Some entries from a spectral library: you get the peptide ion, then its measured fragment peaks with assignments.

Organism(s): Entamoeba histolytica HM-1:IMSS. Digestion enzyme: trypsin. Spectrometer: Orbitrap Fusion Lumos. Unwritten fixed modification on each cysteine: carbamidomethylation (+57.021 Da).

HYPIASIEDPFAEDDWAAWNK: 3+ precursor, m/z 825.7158
{217.134, 465} [int. PF-28]
{244.130, 113} [y(2)-17]
{244.213, 120}
{245.077, 115} [int. ED]
{245.129, 278} [int. PF]
{261.156, 573} [y(2)]
{273.135, 351} [a(2)]
{282.181, 102} [int. PIA]
{301.130, 837} [b(2)]
{316.166, 147} [int. PFA]
{326.167, 98} [b(6)-18(2+)]
{358.161, 109} [int. IED]
{382.709, 103} [b(7)-18(2+)]
{445.204, 97}
{447.235, 529} [y(3)]
{511.267, 174} [b(4)]
{518.272, 437} [y(4)]
{560.234, 130} [int. PFAED]
{562.275, 227} [b(10)(2+)]
{582.303, 308} [b(5)]
{589.309, 309} [y(5)]
{651.324, 362} [b(6)-18]
{669.335, 360} [b(6)]
{675.262, 126} [int. PFAEDD]
{688.256, 109}
{725.324, 180} [y(12)(2+)]
{726.369, 351}
{764.408, 176} [b(7)-18]
{775.389, 250} [y(6)]
{782.418, 233} [b(7)]
{890.416, 184} [y(7)]
{911.460, 256} [b(8)]
{1005.441, 317} [y(8)]
{1008.477, 125} [b(9)-18]
{1026.488, 1000} [b(9)]
{1134.484, 426} [y(9)]
{1205.521, 469} [y(10)]
{1270.604, 121} [b(11)]
{1352.588, 177} [y(11)]
{1449.642, 178} [y(12)]
Probability correct: 99%

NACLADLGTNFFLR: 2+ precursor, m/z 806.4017
{158.092, 238} [a(2)]
{159.092, 40}
{175.119, 220} [y(1)]
{183.113, 40}
{186.087, 205} [b(2)]
{201.124, 51}
{215.138, 63}
{220.072, 49}
{228.134, 46}
{232.075, 77} [int. AC]
{237.098, 65}
{238.083, 43}
{244.213, 172}
{246.127, 278} [int. CL-28]
{255.109, 318}
{274.122, 152} [int. CL]
{288.204, 77} [y(2)]
{300.203, 95}
{329.091, 112} [b(3)-17]
{345.159, 114} [int. ACL]
{346.118, 583} [b(3)]
{368.193, 136}
{435.272, 56} [y(3)]
{459.203, 93} [b(4)]
{460.186, 94} [int. CLAD]
{530.242, 41} [b(5)]
{582.340, 61} [y(4)]
{645.266, 41} [b(6)]
{696.385, 70} [y(5)]
{797.432, 168} [y(6)]
{837.426, 42} [y(7)-17]
{854.451, 884} [y(7)]
{967.535, 579} [y(8)]
{1064.551, 59} [y(9)-18]
{1077.579, 69}
{1082.562, 657} [y(9)]
{1135.593, 60} [y(10)-18]
{1153.599, 1000} [y(10)]
{1266.683, 468} [y(11)]
{1426.714, 172} [y(12)]
Probability correct: 99%

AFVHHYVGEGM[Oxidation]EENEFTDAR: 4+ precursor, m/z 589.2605
{175.119, 84} [y(1)]
{191.118, 168} [a(2)]
{199.181, 89}
{200.139, 157}
{210.025, 66}
{219.113, 89} [b(2)]
{226.082, 60} [int. EN-18]
{227.175, 141}
{244.093, 106} [int. EN]
{244.213, 210}
{246.156, 581} [y(2)]
{262.140, 170}
{361.183, 118} [y(3)]
{363.188, 489}
{397.209, 60}
{428.251, 62}
{443.250, 96}
{461.207, 259}
{462.232, 294} [y(4)]
{476.272, 75}
{492.249, 88}
{507.294, 59}
{525.303, 1000}
{549.262, 279} [b(10)(2+)]
{571.289, 111}
{571.345, 175}
{592.300, 78} [b(5)]
{609.299, 315} [y(5)]
{622.779, 150} [b(11)(2+)]
{638.315, 60}
{687.301, 79} [b(12)(2+)]
{720.329, 57} [y(6)-18]
{738.340, 124} [y(6)]
{755.362, 118} [b(6)]
{852.384, 192} [y(7)]
{854.433, 127} [b(7)]
{950.341, 149}
{1040.494, 60} [b(9)]
{1073.408, 65}
{1097.513, 74} [b(10)]
Probability correct: 99%

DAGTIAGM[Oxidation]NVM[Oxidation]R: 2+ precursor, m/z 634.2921
{141.066, 44}
{159.076, 351} [a(2)]
{175.119, 90} [y(1)]
{187.071, 372} [b(2)]
{187.144, 111} [int. TI-28]
{212.103, 45}
{215.139, 50} [int. TI]
{226.155, 67}
{244.093, 285} [b(3)]
{254.150, 102} [int. GTI-18]
{272.161, 42} [int. GTI]
{297.191, 41}
{299.135, 110}
{300.119, 59}
{309.120, 46}
{317.145, 100} [a(4)]
{322.154, 62} [y(2)]
{325.187, 58}
{327.130, 646} [b(4)-18]
{345.140, 390} [b(4)]
{398.167, 47}
{412.219, 178}
{430.228, 42} [a(5)]
{440.214, 165} [b(5)-18]
{458.226, 41} [b(5)]
{471.267, 47} [y(4)-64]
{511.251, 66} [b(6)-18]
{535.266, 66} [y(4)]
{611.325, 216}
{618.301, 47} [y(5)-64]
{675.323, 584} [y(6)-64]
{682.363, 418}
{719.336, 50}
{739.322, 517} [y(6)]
{746.360, 1000} [y(7)-64]
{795.445, 154}
{810.358, 784} [y(7)]
{859.444, 358} [y(8)-64]
{923.442, 223} [y(8)]
{1017.509, 77} [y(10)-64]
Probability correct: 99%

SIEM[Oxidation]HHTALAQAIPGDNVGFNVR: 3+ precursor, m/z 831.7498
{173.129, 48} [a(2)]
{174.160, 105}
{175.119, 57} [y(1)]
{200.103, 49} [int. AQ]
{201.124, 39} [b(2)]
{244.213, 161}
{271.142, 30} [int. AQA]
{300.203, 109}
{302.136, 31}
{355.072, 33}
{462.206, 86} [b(8)(2+)]
{471.266, 35}
{504.753, 34}
{508.248, 34}
{518.747, 92} [b(9)(2+)]
{537.770, 234} [y(10)(2+)]
{554.266, 160} [b(10)(2+)]
{562.780, 126}
{586.295, 93}
{592.321, 103} [y(5)]
{604.299, 97}
{618.296, 412} [b(11)(2+)]
{621.328, 34}
{621.819, 35}
{639.819, 43}
{645.312, 33}
{653.814, 333} [b(12)(2+)]
{685.357, 52}
{767.465, 330}
{788.417, 35}
{805.434, 102} [y(7)]
{880.387, 30}
{923.412, 34} [b(8)]
{977.482, 118} [y(9)]
{1036.489, 55} [b(9)]
{1074.532, 1000} [y(10)]
{1107.526, 112} [b(10)]
{1187.625, 31} [y(11)]
{1306.618, 69} [b(12)]
{1419.731, 31}
Probability correct: 99%